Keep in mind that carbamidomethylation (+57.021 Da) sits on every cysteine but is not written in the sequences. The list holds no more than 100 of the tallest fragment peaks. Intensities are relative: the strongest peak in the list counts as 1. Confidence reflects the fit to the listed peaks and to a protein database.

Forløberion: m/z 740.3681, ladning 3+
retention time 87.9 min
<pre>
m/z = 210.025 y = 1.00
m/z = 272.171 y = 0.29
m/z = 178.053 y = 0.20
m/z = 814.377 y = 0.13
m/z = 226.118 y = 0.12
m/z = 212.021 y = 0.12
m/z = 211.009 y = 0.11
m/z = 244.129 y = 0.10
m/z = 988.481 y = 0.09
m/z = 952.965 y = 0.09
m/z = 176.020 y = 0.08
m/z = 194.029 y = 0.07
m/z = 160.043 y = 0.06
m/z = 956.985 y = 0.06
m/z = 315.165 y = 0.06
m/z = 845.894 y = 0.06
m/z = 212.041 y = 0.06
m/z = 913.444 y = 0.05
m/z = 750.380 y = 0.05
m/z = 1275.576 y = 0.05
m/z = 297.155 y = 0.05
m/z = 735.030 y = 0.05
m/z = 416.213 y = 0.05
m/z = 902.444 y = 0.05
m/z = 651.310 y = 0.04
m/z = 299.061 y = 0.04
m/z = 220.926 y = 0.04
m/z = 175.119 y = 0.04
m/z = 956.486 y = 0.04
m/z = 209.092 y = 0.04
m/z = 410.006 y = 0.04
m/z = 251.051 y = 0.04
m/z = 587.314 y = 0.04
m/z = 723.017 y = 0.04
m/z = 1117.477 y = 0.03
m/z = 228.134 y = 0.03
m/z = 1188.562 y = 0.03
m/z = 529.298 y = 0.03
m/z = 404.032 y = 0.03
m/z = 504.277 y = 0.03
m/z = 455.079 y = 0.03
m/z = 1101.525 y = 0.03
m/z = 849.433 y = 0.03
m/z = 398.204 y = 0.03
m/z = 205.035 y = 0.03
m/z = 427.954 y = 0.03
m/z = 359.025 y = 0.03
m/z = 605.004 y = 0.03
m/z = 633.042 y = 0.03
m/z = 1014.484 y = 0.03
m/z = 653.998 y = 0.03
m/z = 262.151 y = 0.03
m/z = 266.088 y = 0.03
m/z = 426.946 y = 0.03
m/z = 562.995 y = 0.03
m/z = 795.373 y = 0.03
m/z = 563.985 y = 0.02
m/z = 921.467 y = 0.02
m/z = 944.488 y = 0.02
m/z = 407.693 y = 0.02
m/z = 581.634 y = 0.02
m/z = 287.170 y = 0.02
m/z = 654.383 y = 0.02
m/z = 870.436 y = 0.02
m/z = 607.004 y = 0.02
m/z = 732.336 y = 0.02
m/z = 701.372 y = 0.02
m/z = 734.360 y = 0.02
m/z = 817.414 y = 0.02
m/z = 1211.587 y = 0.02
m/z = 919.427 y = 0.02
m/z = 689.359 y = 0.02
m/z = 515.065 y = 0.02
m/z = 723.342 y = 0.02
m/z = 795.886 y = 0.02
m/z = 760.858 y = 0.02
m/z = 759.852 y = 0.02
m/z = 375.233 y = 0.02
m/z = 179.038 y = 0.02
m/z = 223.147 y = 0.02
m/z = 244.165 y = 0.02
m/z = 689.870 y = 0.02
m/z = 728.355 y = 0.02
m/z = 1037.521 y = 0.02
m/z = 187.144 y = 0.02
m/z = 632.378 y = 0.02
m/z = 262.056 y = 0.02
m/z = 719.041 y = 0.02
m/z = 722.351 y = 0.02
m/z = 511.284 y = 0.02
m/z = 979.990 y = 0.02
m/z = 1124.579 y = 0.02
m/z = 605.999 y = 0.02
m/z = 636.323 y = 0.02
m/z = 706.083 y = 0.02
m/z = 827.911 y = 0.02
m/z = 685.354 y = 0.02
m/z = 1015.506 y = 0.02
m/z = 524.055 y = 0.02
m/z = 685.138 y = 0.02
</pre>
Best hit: DKATLTADKSSSTVYM[Oxidation]ELSR (99%)
Monoisotopic mass: 2218.0787 Da | Precursor error: +1.7 ppm | Bond coverage: 17 of 19 | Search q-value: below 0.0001 | Precursor neutral mass: 2218.082 Da | Residues the ladder does not order: D1-K2, D8-K9
Peaks accounted for:
- y1, 175.119
- y2, 262.151
- y3, 375.233
- y4, 504.277
- y5, 651.310
- y6, 814.377
- y6^2, 407.693
- y7, 913.444
- y8, 1014.484
- y9, 1101.525
- y10, 1188.562
- y11, 1275.576
- y13^2, 759.852
- y14^2, 795.373
- y15^2, 845.894
- y16^2, 902.444
- y17^2, 952.965
- y18^2, 988.481
- b2, 244.129
- b3, 315.165
- b4, 416.213
- b5, 529.298
- b7, 701.372
- b9, 944.488
- y5-64, 587.314
- y6-64, 750.380
- y9-64, 1037.521
- y11-64, 1211.587
- y16-64^2, 870.436
- y18-64^2, 956.486
- b2-18, 226.118
- b3-18, 297.155
- b4-18, 398.204
- b5-18, 511.284
- a3, 287.170
- parent-18^3, 734.360
- y18-64^2 isotope, 956.985

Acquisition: The study's record names Homo sapiens and Mus musculus. Digestion: trypsin. Recorded on Q Exactive.